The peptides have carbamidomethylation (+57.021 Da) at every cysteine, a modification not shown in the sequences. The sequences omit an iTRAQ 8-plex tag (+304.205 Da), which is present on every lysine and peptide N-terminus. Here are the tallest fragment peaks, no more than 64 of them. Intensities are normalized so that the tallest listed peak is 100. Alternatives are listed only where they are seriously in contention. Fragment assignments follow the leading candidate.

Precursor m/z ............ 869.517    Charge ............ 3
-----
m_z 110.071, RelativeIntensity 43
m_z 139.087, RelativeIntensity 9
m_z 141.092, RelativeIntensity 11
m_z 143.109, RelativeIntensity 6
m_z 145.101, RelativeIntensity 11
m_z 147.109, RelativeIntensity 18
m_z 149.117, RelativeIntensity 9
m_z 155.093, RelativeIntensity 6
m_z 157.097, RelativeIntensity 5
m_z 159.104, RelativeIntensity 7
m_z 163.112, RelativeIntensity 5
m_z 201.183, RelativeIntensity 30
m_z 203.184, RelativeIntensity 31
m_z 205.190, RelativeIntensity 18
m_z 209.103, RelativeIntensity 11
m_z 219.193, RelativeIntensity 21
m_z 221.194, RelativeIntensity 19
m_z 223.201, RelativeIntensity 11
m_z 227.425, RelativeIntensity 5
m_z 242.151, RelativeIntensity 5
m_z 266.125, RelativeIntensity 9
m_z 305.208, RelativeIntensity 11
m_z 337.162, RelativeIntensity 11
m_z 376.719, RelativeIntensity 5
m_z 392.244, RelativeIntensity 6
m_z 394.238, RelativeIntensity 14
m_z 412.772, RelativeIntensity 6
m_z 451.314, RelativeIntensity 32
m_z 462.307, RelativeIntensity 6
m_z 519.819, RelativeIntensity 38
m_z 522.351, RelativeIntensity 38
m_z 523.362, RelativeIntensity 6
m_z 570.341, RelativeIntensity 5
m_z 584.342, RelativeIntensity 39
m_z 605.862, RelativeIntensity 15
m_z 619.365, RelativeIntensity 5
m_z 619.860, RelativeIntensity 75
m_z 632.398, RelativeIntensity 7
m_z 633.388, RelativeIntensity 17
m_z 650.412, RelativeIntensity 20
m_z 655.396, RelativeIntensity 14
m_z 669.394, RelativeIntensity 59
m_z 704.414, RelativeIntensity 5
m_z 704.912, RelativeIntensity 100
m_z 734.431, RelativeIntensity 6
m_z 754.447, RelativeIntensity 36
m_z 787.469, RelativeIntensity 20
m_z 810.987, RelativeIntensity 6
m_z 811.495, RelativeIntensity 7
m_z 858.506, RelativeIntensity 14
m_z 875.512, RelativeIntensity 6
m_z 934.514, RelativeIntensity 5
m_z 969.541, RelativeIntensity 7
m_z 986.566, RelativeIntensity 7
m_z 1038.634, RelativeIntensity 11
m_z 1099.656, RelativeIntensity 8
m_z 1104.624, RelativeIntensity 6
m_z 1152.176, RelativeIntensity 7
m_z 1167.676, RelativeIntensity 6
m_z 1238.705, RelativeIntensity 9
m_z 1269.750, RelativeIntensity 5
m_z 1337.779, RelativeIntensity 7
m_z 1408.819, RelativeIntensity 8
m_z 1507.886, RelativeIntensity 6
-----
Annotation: 451.314 y1, 522.351 y2, 650.412 y3, 787.469 y4, 394.238 y4++, 858.506 y5, 986.566 y6, 1099.656 y7, 1269.750 y9, 392.244 b1, 412.772 b2++, 462.307 b3++, 1038.634 b4, 519.819 b4++, 1167.676 b5, 584.342 b5++, 1238.705 b6, 619.860 b6++, 1337.779 b7, 669.394 b7++, 1408.819 b8, 704.912 b8++, 1507.886 b9, 754.447 b9++, 810.987 b10++, 632.398 y3-H2O, 633.388 y3-NH3, 969.541 y6-NH3, 209.103 internal AH, 266.125 internal HQ, 337.162 internal QAH, 110.071 immonium H, 305.208 tag ion, 811.495 b10++ iso1
Proposed peptide: SKVDEAVAVLQAHQAK (99%)
Modified residues: only the fixed ones
Intensity explained: 69%
Bond coverage: 15 of 15
Residues the ladder does not order: none

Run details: The biological material was derived from Capra hircus. The sample: strain: Anhui white goat; material: ovary; itraq mix: prepubertal and pubertal ovaries. Protease: trypsin. The instrument was Q Exactive HF.